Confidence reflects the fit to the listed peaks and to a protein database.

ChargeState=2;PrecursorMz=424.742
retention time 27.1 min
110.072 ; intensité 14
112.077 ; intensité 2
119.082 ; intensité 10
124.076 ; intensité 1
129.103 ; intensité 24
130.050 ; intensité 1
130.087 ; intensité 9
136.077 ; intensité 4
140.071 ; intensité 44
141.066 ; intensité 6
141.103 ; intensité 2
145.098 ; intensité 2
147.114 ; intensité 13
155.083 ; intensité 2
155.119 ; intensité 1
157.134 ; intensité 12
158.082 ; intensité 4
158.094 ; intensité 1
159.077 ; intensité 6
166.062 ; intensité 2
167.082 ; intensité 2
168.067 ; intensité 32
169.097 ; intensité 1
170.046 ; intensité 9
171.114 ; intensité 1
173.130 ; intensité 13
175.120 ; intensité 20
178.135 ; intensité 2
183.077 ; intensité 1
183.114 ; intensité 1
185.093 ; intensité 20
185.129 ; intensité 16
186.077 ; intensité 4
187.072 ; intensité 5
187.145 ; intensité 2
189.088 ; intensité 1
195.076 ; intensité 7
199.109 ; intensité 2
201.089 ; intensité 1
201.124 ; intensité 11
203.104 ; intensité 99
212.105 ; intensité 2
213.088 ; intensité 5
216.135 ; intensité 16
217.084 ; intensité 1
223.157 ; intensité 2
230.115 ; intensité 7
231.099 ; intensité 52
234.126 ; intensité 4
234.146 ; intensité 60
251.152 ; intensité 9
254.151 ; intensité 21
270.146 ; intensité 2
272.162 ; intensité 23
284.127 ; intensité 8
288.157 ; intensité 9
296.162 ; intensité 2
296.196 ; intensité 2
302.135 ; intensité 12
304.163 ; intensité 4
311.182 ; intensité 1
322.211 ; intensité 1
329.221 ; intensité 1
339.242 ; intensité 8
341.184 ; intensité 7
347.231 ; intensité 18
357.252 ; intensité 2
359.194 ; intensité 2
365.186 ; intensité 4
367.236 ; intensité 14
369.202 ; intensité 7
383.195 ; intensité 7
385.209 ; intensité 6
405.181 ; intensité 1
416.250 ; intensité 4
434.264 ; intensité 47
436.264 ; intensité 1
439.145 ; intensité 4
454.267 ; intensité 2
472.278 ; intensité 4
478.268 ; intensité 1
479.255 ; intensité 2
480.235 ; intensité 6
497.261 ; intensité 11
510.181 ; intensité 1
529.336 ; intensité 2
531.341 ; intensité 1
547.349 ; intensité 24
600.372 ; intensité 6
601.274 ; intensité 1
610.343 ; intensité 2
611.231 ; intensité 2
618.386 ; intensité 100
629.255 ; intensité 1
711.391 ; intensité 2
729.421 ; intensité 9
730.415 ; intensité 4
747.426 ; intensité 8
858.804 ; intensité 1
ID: TQ(deam)AISISK
Posterior probability: 0.99
Molecular formula: C36H65N9O14
Calculated mass: 847.4651 Da
Explained intensity: 64%
Protein's organism: Homo sapiens
Measured neutral mass: 847.469 Da
Order not shown by the fragments: none
Labelled peaks: {"y1-H2O": 129.103, "y1-NH3": 130.087, "y1": 147.114, "int(AI-CO)": 157.134, "int(IS-CO)": 173.130, "int(IS-H2O)": 183.114, "int(AI)": 185.129, "int(Q(deam)A)": 201.089, "int(IS)": 201.124, "a2": 203.104, "b2-H2O": 213.088, "y2-H2O": 216.135, "b2": 231.099, "y2": 234.146, "int(AIS-H2O)": 254.151, "int(SIS-H2O)": 270.146, "int(AIS)": 272.162, "b3-H2O": 284.127, "int(SIS)": 288.157, "b3": 302.135, "y3-H2O": 329.221, "y3": 347.231, "y4-H2O": 416.250, "y4": 434.264, "y5-H2O": 529.336, "y5": 547.349, "y6-H2O": 600.372, "y6": 618.386, "y7-H2O": 729.421, "y7": 747.426}

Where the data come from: Organism: Homo sapiens. Protease: trypsin. Fragmentation mode: HCD.